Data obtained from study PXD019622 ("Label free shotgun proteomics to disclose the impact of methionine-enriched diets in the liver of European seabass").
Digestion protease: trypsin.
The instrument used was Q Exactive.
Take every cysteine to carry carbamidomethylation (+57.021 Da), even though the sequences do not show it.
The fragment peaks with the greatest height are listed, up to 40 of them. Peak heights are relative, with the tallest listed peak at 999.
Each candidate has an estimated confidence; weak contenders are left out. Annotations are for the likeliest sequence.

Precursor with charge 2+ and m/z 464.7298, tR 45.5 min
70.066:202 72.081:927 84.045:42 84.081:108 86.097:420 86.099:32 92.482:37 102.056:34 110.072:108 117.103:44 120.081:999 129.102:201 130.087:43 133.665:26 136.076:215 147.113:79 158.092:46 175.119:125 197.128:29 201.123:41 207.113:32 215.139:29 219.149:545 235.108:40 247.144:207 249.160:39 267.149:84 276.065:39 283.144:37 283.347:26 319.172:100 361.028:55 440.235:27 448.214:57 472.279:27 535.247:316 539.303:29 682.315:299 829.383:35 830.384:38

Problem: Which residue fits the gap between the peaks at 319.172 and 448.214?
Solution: Here the gap is 129.042, a match for glutamate (E) with its residue mass of 129.043.

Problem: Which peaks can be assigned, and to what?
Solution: imm. F = 120.08, imm. V = 72.08, a2 = 219.15, y5 = 535.25, y6 = 682.32, b2 = 247.14, y1 = 175.12, y3 = 319.17, y4 = 448.21, y1-NH3 = 158.09, imm. E-H2O = 84.05, int. FS = 235.11, y7 = 829.38, imm. E = 102.06, int. FS-CO = 207.11

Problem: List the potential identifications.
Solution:
1) VFFSEGSR (99%)